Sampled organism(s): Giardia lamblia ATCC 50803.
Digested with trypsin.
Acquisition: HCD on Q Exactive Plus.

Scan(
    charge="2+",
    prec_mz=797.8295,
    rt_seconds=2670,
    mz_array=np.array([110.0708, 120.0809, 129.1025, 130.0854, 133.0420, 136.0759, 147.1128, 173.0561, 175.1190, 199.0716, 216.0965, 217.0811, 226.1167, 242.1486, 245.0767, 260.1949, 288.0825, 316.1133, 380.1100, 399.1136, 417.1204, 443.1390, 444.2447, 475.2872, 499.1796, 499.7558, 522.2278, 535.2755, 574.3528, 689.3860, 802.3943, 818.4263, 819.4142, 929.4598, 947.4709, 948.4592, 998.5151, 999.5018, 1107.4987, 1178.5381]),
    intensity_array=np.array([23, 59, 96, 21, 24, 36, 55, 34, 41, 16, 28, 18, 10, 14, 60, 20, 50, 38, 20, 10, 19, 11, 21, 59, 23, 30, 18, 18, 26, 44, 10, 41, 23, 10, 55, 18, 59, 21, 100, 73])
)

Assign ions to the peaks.
129.1025: y1-H2O, 130.0854: y1-NH3, 133.0420: immonium C(cam), 147.1128: y1, 173.0561: b2, 216.0965: internal-SQ, 217.0811: internal-DE-CO, 242.1486: internal-QL, 245.0767: internal-DE, 260.1949: y2, 288.0825: b3, 316.1133: internal-DEA, 399.1136: b4-H2O, 417.1204: b4, 475.2872: y4, 574.3528: y5, 689.3860: y6, 818.4263: y7, 929.4598: y8-H2O, 947.4709: y8, 1107.4987: y9, 1178.5381: y10

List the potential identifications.
GDDEAC[Carbamidomethyl]EEDVSQLK (99%)

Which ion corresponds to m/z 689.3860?
Identity of m/z 689.3860: y6 - the last 6 residues (DVSQLK), charge 1+.

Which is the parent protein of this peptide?
Uncharacterized protein (GL50803_0010034, A8BSE5, Giardia intestinalis), residues 788 to 801.

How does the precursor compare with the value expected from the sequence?
The calculated m/z equals 797.8305; accordingly, the error equals -1.3 ppm.